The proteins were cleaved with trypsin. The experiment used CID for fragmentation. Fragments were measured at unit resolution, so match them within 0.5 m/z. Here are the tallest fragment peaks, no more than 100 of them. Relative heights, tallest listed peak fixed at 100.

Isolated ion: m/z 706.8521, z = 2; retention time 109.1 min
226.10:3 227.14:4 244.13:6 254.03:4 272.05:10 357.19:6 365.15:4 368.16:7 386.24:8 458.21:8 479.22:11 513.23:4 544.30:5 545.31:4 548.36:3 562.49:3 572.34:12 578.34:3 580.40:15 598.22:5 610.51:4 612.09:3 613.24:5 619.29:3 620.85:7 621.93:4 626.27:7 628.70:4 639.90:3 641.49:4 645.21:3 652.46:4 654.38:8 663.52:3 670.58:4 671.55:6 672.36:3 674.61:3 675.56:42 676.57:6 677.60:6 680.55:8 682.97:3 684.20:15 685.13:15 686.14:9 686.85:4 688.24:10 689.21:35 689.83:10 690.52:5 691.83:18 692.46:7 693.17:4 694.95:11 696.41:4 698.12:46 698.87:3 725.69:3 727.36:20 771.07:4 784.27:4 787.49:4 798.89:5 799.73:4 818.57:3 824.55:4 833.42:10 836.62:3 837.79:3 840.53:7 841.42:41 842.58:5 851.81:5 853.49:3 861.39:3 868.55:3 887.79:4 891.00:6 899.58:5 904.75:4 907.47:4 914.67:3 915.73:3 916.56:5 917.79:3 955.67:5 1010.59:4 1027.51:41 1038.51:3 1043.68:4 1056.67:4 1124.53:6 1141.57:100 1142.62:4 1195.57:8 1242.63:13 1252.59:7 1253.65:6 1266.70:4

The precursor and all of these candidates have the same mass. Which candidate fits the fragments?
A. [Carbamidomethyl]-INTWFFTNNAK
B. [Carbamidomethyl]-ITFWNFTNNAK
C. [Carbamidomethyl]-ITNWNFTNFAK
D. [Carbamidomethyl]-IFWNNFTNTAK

C, sequence [Carbamidomethyl]-ITNWNFTNFAK.

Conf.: 0.85
What each peak is: a2+ = 244.13 | b2+ = 272.05 | y3+ = 365.15 | b3-H2O+ = 368.16 | b3+ = 386.24 | y4+ = 479.22 | a4+ = 544.30 | b4+ = 572.34 | y5+ = 580.40 | parent-H2O++ = 698.12 | y6+ = 727.36 | b6+ = 833.42 | y7+ = 841.42 | y7+ isotope = 842.58 | y8+ = 1027.51 | y9-NH3+ = 1124.53 | y9+ = 1141.57 | y9+ isotope = 1142.62 | b9+ = 1195.57 | y10+ = 1242.63 | b10+ = 1266.70